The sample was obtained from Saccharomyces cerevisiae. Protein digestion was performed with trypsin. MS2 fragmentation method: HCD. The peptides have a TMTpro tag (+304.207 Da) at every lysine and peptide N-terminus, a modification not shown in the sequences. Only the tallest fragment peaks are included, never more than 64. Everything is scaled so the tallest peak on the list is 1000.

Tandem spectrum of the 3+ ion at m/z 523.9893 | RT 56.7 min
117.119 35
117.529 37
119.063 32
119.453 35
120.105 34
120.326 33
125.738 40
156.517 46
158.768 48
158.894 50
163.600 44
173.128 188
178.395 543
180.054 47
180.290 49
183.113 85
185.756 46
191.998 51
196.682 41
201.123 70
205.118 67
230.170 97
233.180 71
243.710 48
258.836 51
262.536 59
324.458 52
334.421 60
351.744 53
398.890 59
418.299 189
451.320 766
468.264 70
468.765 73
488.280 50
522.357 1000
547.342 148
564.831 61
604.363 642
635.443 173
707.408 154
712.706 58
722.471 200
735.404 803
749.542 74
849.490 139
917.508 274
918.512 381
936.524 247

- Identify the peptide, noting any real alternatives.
  IEGMLSLAK (confident, 99%)

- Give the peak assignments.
  - y2, 522.357
- b4, 735.404
- y1, 451.320
- b3, 604.363
- b6-H2O, 917.508
- y4, 722.471
- b1, 418.299
- int(LS-CO), 173.128
- y3, 635.443
- a4, 707.408
- b2, 547.342
- int(LS-H2O), 183.113
- int(LS), 201.123

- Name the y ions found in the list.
  y1, y2, y3 and y4.

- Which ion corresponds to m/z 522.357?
  The peak at m/z 522.357 comes from y2, that is, the last 2 residues (AK), charge 1+.

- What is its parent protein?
  tRNA (guanine(26)-N(2))-dimethyltransferase, mitochondrial (TRM1, P15565), residues 418 to 426.

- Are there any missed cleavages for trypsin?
  Zero missed sites.